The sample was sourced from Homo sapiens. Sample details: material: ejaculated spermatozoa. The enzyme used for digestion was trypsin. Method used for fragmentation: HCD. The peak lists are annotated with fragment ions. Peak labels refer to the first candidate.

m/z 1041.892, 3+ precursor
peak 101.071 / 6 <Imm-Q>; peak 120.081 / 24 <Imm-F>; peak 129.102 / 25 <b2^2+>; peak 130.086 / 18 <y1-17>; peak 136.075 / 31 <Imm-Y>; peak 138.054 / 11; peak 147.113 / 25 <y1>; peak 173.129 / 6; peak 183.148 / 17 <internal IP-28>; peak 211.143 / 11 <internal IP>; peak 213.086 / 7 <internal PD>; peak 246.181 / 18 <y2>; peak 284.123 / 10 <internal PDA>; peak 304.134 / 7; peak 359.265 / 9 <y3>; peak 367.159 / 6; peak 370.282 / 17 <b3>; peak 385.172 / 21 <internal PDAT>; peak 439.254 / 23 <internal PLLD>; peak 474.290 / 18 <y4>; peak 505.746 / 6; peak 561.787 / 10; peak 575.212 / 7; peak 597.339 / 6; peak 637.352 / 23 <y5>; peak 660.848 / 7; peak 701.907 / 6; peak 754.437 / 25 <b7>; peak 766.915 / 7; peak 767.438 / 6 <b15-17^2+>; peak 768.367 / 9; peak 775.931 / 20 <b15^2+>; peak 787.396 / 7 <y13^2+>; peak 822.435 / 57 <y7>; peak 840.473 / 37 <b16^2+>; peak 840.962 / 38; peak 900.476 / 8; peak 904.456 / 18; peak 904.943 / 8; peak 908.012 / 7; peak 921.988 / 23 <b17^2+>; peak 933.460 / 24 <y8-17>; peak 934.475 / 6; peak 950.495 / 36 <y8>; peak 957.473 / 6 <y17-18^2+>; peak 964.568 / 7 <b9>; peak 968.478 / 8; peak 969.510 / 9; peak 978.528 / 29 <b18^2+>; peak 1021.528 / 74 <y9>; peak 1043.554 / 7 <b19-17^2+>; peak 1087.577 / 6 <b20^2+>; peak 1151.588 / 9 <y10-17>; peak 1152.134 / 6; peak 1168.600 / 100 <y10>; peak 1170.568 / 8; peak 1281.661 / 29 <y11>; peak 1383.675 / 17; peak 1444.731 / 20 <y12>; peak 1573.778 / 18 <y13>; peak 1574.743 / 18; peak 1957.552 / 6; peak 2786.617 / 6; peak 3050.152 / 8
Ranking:
  KKIPDATPLLDASSLEYLFAQGQYDLVK, almost certain, 99%
PTMs: none
Chemical formula: C144H227N33O44
Theoretical neutral mass: 3122.6540 Da
Backbone bonds with an ion: 16 of 27
Species: Homo sapiens
Neutral mass: 3122.654 Da